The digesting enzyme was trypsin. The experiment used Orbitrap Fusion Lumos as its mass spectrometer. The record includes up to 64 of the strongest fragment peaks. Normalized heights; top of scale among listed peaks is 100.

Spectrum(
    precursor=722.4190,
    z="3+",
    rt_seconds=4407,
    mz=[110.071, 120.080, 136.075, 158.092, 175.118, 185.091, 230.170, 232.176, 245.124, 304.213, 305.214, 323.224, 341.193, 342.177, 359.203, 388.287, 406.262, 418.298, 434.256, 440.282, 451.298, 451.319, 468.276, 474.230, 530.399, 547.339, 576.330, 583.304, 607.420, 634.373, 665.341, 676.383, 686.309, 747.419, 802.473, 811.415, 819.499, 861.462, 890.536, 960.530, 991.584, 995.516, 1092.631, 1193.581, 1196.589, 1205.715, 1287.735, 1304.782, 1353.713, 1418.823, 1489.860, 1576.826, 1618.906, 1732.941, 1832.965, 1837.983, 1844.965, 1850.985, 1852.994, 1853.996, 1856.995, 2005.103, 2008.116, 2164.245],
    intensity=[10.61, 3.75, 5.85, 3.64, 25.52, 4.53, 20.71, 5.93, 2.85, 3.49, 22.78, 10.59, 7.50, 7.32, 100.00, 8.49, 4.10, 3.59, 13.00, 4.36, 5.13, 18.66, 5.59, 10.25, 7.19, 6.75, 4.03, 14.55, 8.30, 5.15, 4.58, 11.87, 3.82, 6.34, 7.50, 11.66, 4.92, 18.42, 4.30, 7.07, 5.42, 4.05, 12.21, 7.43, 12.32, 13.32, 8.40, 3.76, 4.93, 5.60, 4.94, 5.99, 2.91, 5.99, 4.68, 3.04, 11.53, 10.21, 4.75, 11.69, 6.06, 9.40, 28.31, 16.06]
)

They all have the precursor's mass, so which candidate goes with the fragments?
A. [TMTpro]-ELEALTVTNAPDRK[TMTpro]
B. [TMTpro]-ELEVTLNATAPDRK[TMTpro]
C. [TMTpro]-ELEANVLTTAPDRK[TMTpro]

C. The number of matched b and y ions is 12 for A, 11 for B and 18 for C.

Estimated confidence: almost certain, 99%
Identified fragments: y2^2 = 304.21 | intact tag = 305.21 | a1 = 406.26 | b1 = 434.26 | y1 = 451.32 | b2 = 547.34 | y2 = 607.42 | b3 = 676.38 | b4 = 747.42 | y4-17 = 802.47 | y4 = 819.50 | b5 = 861.46 | y5 = 890.54 | b6 = 960.53 | y6 = 991.58 | y7 = 1092.63 | y8 = 1205.72 | y9 = 1304.78 | y10 = 1418.82 | y11 = 1489.86 | y12 = 1618.91
Likely also present: [TMTpro]-YDLDFK[TMTpro]SPDDPSR, 3+, precursor 721.71. Ions: y1 = 175.12 | y3 = 359.20 | y4 = 474.23 | b2 = 583.30 | y6 = 686.31 | b4 = 811.42